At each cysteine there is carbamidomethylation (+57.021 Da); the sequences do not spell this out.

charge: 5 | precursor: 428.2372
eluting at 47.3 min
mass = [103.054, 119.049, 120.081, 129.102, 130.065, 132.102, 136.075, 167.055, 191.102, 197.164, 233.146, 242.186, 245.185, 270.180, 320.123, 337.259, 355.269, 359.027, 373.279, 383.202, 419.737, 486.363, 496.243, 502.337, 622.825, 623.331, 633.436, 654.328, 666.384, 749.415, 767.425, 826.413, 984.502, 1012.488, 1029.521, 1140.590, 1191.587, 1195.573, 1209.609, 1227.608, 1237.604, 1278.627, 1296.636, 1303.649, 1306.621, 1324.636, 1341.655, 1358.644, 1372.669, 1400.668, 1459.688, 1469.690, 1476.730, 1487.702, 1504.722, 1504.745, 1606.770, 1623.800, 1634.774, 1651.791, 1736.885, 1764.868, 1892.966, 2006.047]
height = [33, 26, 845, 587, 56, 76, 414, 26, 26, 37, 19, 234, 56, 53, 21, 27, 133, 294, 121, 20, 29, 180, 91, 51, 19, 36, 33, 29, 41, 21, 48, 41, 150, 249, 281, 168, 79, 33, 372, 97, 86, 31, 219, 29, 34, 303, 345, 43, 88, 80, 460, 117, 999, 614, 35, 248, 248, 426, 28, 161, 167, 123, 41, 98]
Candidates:
#1 PREDRATWKSNYFLKII [98%]
Modified residues: none | Theoretical neutral mass: 2136.1480 Da | Mass error: +0.8 ppm | Matched intensity: 65% | Backbone bonds with an ion: 12 of 16 | Neutral mass: 2136.150 Da | Order not shown by the fragments: P1-E3, D4-R5, A6-T7
What each peak is: y1 132.102; y2 245.185; y3 373.279; y4 486.363; y5 633.436; b3 383.202; b5 654.328; b7 826.413; b8 1012.488; b9 1140.590; b10 1227.608; b11 1341.655; b12 1504.722; b13 1651.791; b14 1764.868; b15 1892.966; b16 2006.047; y3-H2O 355.269; b10-H2O 1209.609; b11-NH3 1324.636; b12-NH3 1487.702; b13-NH3 1634.774; a8 984.502; a12 1476.730; a13 1623.800; a14 1736.885; internal LK 242.186; internal FLKI 502.337; imm. F 120.081; imm. Y 136.075

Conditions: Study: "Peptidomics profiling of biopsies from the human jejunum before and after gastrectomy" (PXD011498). The sample under study is from Homo sapiens. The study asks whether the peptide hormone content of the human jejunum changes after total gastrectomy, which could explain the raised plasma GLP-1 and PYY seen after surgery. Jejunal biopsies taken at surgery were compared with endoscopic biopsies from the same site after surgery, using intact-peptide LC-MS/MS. Sample details: material: jejunum biopsy tissue; extract: peptides, guanidine HCl homogenate, acetonitrile precipitation, HLB solid phase extraction, reduced and alkylated. Protease treatment was omitted before the peptides were measured. Instrument: Q Exactive.